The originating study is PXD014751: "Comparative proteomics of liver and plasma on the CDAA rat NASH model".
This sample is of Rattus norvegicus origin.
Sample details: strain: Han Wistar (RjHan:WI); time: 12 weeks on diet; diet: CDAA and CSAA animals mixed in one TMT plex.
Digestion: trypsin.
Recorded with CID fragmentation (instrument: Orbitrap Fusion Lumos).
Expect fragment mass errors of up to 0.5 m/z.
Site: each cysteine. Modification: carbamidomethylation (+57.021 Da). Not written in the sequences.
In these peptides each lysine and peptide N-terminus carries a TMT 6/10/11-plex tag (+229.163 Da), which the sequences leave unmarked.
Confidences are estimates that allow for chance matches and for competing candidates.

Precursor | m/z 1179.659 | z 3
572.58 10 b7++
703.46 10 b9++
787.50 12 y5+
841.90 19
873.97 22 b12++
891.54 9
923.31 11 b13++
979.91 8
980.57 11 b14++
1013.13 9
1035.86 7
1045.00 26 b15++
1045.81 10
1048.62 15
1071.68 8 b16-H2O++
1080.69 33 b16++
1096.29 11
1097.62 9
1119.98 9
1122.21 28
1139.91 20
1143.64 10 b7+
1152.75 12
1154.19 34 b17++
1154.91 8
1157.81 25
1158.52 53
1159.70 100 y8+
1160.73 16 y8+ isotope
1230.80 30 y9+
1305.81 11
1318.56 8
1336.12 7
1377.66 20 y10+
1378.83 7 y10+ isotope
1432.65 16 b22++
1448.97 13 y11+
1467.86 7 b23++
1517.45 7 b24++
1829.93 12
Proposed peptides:
#1 AGLSLKDM[Oxidation]DLIDVNEAFAPQFLAVQK (prob. 99%)
PTMs: oxidation on M8; Formula: C152[13C]12H265N34[15N]3O46S; Matched intensity: 58%; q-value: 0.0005; Protein match: 3-ketoacyl-CoA thiolase, mitochondrial (Acaa2, P13437); Measured neutral mass: 3535.955 Da